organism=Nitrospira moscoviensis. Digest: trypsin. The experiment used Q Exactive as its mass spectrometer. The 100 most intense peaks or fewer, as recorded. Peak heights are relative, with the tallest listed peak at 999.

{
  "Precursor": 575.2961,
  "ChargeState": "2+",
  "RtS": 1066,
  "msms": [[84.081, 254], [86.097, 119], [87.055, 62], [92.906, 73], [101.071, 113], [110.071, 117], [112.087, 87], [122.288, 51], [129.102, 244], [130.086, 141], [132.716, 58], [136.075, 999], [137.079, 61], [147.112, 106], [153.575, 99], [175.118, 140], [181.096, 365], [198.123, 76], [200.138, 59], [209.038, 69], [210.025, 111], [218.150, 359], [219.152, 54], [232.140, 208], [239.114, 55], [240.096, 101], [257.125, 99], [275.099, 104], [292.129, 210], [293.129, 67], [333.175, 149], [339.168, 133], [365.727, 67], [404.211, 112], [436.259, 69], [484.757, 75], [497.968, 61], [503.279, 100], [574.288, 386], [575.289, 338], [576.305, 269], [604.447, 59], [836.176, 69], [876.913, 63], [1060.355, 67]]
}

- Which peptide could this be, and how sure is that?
  YQQQVVAN[Deamidated]AK
Probability correct: 99%

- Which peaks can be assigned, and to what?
  84.081 (immonium K-NH3), 101.071 (immonium Q), 129.102 (y1-H2O+), 130.086 (y1-NH3+), 136.075 (immonium Y), 137.079 (immonium Y M+1), 147.112 (y1+), 200.138 (y2-H2O+), 218.150 (y2+), 219.152 (y2+ M+1), 257.125 (int QQ), 275.099 (b2-NH3+), 292.129 (b2+), 293.129 (b2+ M+1), 333.175 (y3+), 404.211 (y4+), 503.279 (y5+)